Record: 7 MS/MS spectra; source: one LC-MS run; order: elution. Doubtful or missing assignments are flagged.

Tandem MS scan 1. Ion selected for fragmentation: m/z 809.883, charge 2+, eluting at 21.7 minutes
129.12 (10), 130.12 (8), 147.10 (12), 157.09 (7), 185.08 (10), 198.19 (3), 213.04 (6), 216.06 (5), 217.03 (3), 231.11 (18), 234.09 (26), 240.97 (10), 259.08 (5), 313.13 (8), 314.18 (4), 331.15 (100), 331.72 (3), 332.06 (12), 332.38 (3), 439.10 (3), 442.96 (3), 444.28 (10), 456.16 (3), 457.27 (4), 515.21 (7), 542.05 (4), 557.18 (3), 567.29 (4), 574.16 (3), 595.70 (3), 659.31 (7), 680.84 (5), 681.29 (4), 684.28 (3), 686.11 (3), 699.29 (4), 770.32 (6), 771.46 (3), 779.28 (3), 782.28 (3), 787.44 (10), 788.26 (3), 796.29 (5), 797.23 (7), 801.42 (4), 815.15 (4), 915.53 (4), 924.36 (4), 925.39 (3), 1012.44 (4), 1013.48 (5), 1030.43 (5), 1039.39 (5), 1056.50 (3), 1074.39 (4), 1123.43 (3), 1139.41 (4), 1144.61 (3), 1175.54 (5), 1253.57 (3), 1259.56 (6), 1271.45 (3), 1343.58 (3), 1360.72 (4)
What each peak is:
y1: 147.10
y2: 234.09
y3: 331.15
y4: 444.28
y6: 659.31
y7: 787.44
y8: 915.53
y10: 1144.61
y11: 1259.56
y12: 1360.72
y12++: 680.84
b2: 259.08
b9: 1074.39
b10: 1175.54
y1-H2O: 129.12
y2-H2O: 216.06
y3-H2O: 313.13
y7-NH3: 770.32
y9-NH3: 1012.44
y12-NH3: 1343.58
b2-H2O: 240.97
b4-H2O: 457.27
b6-H2O: 686.11
b9-H2O: 1056.50
b11-NH3: 1271.45
a2: 231.11
y7-NH3 isotope: 771.46
y7 isotope: 788.26
Putative peptide: EETDDNKQNTLPSK, near certain, 99%

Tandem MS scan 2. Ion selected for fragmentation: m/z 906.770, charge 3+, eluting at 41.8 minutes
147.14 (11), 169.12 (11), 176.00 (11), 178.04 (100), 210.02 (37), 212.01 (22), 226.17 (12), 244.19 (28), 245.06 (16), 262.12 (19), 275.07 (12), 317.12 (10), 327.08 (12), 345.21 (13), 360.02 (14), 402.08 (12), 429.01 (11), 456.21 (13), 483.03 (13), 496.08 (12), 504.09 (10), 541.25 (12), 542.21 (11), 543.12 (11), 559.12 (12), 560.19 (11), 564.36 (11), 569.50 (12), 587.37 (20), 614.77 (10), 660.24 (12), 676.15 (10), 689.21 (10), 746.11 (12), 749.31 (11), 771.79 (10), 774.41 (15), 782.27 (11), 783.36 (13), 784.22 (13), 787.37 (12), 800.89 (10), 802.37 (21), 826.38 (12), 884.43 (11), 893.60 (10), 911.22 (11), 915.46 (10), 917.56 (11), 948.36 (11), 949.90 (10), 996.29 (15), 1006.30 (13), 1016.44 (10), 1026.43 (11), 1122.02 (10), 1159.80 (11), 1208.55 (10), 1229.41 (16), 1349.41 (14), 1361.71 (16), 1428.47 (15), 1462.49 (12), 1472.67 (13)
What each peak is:
y1: 147.14
y2: 244.19
y3: 345.21
y5: 587.37
y7: 802.37
y8: 915.46
y12: 1361.71
b3: 317.12
b7: 774.41
b8++: 456.21
b10++: 564.36
b13: 1472.67
y2-H2O: 226.17
b17-H2O++: 949.90
b20-H2O++: 1122.02
Putative peptide: KTSQLTDHSEETN[+0.9840]SDELSKELTPK, very likely, 95%

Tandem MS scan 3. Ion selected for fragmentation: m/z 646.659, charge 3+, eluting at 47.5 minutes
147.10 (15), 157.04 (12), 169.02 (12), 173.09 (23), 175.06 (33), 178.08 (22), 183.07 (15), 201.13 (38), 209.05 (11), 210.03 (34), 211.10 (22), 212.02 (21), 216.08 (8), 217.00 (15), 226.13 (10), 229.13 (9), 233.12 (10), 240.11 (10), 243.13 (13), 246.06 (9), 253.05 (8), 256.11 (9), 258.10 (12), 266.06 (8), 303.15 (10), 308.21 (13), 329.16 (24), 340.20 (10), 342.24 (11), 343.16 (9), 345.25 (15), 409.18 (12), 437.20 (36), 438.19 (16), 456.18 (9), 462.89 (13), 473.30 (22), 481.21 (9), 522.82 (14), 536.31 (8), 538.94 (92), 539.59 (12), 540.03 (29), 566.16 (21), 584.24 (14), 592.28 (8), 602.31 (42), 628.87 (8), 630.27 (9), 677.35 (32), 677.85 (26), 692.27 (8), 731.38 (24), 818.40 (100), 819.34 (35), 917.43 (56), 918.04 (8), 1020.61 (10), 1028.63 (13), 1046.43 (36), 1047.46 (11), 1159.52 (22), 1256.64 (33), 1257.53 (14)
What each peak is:
y1: 175.06
y2: 246.06
y3: 345.25
y4: 473.30
y5: 602.31
y6: 731.38
y7: 818.40
y8: 917.43
y9: 1046.43
y10: 1159.52
y11: 1256.64
y11++: 628.87
y12++: 677.35
b2: 201.13
b3: 329.16
b6: 584.24
b10: 1020.61
y2-NH3: 229.13
b2-H2O: 183.07
b4-NH3: 409.18
b6-H2O: 566.16
b9-H2O++: 437.20
a2 or y3++: 173.09
y7 isotope: 819.34
y9 isotope: 1047.46
y11 isotope: 1257.53
Putative peptide: AEQPASPPLEVSEEQVAR via the M+1 peak, near certain, 99%

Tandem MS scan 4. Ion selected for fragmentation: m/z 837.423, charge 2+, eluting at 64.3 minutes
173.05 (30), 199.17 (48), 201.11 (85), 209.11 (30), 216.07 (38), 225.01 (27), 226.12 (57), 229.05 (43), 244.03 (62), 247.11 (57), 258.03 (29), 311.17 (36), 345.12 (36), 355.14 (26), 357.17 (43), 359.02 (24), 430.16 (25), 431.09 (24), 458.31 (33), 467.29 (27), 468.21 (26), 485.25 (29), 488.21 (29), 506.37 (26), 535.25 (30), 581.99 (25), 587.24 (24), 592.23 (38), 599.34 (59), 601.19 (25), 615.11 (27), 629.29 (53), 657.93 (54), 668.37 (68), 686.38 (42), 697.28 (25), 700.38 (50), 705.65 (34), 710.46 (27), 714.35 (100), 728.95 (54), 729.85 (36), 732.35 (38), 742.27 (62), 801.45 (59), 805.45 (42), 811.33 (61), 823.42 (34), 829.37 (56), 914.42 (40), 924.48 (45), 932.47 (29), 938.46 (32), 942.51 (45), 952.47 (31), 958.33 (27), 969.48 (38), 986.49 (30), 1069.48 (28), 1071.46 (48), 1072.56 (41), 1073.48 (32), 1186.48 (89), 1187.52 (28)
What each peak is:
y2: 247.11
y4: 488.21
y6: 732.35
y8: 932.47
y9: 1069.48
y9++: 535.25
b2: 201.11
b4: 458.31
b6: 742.27
b7: 829.37
b8: 942.51
b9: 1071.46
b10: 1186.48
b3-H2O: 311.17
b5-H2O: 587.24
b7-H2O: 811.33
b8-H2O: 924.48
a2: 173.05
a4: 430.16
b9 isotope: 1072.56
b10 isotope: 1187.52
Putative peptide: LSQEFHSLEDKLDL, near certain, 99%

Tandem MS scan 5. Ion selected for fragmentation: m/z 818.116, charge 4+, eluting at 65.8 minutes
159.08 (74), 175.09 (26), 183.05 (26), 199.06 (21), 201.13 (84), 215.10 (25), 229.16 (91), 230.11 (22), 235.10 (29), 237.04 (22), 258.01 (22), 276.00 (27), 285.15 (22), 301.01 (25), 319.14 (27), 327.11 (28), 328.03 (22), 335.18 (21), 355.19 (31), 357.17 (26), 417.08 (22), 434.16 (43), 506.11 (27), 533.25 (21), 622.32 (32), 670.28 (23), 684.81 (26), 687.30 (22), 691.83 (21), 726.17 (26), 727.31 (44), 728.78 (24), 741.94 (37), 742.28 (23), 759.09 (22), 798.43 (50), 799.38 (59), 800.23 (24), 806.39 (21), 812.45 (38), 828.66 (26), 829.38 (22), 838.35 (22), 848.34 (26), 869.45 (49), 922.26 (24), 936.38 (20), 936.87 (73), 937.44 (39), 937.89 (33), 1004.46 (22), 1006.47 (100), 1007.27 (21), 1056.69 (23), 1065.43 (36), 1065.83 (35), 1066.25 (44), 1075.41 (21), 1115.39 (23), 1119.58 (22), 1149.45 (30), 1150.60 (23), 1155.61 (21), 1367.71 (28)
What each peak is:
y1: 175.09
y2: 335.18
y3: 434.16
y4: 533.25
y5: 727.31
y6: 798.43
y7: 869.45
y8: 1006.47
y9: 1119.58
y11: 1367.71
y12++: 741.94
y13++: 799.38
y15++: 936.87
y17+++: 691.83
y18++: 1065.43
b2: 229.16
b8-H2O: 936.38
a2: 201.13
imm W: 159.08
y8 isotope: 1007.27
Putative peptide: VEVYYDGQWGTVC[+57.0215]DDDFTIHAAH[+57.0215]VVC[+57.0215]R, likely, 70%; else something else, long shot, 30%

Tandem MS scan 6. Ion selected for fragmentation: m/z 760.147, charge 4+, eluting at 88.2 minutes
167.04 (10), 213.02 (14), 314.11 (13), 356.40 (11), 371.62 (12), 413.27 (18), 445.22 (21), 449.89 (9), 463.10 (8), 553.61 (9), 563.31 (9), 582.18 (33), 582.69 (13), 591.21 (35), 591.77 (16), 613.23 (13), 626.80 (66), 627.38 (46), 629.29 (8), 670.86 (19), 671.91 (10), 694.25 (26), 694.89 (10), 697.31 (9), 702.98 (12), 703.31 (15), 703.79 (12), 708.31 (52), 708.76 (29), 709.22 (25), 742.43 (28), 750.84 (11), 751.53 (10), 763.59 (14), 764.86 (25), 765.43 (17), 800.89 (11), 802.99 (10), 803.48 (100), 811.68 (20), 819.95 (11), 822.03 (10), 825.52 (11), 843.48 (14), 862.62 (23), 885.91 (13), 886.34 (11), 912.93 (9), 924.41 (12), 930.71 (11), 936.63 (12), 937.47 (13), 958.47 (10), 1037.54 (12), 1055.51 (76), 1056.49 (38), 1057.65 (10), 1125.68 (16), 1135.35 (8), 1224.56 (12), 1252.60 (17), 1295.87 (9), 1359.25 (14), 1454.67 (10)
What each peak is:
y5: 445.22
y8: 742.43
y9: 843.48
y10: 958.47
y11: 1055.51
b4: 613.23
b6++: 413.27
b7: 924.41
b8: 1037.54
b10++: 591.77
b11: 1252.60
b11++: 626.80
b12++: 708.31
b13++: 764.86
b15++: 885.91
y16-H2O++: 802.99
y11 isotope: 1056.49
Putative peptide: [+57.0215]-HRDFPDVLSGAYIIEVIPDTPAEAGGLK, long shot, 35%; else H[+57.0215]RDFPDVLSGAYIIEVIPDTPAEAGGLK, long shot, 15%; else [+57.0215]-HRDFPDVISGAYIIEVIPDTPAEAGGLK, long shot, 15%; else HRD[+57.0215]FPDVLSGAYIIEVIPDTPAEAGGLK, long shot, 5%; else something else, long shot, 30%

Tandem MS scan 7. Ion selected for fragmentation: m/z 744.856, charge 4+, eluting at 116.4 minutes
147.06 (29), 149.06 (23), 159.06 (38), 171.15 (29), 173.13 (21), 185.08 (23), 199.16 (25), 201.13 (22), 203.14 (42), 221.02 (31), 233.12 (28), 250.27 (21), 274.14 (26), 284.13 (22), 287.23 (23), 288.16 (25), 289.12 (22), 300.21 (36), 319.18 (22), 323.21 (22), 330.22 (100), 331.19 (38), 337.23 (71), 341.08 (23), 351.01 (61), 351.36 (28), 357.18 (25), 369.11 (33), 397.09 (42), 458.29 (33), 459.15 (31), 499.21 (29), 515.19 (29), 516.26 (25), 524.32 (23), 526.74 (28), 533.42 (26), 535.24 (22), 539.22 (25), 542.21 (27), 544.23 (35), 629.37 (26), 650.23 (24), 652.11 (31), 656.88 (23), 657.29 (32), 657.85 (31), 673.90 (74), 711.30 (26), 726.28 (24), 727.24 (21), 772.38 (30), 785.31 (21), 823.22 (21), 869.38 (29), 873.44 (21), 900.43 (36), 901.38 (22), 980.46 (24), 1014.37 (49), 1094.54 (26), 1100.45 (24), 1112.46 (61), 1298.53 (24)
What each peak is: no ion series assigned
Putative peptide: unassigned

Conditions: enzyme=trypsin. Acquired with HCD fragmentation. The fragment scans are low resolution (about ±0.5 m/z).